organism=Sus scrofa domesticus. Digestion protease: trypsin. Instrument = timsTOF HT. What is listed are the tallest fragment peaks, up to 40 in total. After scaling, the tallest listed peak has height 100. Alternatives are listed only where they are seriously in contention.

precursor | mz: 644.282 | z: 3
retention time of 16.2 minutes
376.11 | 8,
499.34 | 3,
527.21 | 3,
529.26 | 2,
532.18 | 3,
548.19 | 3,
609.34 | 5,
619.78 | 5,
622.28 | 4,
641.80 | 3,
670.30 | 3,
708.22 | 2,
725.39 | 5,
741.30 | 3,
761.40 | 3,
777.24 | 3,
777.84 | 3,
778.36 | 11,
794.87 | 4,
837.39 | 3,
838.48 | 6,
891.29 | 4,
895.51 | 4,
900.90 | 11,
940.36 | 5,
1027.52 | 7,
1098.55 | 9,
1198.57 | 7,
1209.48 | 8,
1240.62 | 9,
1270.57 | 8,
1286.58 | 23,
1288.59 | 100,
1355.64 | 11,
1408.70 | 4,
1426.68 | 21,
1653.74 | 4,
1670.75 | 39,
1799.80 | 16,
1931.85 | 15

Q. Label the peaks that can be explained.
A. y7 at 725.39, y8 +L at 838.48, y9 +G at 895.51, y12 +SEE at 1240.62, y13 +D at 1355.64, y14 +A at 1426.68, y15++ +E at 778.36, y16 +D at 1670.75, y17 +E at 1799.80, b3 +MED at 376.11, y14-H2O at 1408.70, y16-NH3 at 1653.74

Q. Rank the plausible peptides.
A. {"MEDEADSEEGLDLKGGHV": "confident"}

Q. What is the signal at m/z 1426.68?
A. The signal at m/z 1426.68 is annotated y14: the last 14 residues (ADSEEGLDLKGGHV), charge 1+.